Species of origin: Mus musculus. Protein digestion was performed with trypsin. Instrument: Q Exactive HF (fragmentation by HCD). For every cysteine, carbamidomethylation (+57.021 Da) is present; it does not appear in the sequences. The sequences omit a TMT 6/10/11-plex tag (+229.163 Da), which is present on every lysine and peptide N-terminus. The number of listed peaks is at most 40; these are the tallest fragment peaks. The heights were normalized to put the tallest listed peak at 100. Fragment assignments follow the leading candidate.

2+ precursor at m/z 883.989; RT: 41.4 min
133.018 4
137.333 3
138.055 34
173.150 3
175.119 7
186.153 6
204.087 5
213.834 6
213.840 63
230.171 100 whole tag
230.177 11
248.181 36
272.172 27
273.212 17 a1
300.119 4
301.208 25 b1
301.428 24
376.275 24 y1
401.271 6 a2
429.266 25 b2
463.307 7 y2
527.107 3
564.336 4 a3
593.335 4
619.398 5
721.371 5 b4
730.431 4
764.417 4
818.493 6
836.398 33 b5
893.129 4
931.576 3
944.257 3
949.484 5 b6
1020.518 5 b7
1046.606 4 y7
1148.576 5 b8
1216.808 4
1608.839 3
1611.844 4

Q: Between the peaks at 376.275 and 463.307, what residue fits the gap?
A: That is a gap of 87.032, so it matches serine (S) (residue mass 87.032).

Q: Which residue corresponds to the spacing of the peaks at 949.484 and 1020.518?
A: The difference is 71.034, which corresponds to alanine (A), residue mass 71.037.

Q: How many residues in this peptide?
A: Residues: 11.

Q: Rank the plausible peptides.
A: AQYEDIAQRSK
Confidence in the match: 90%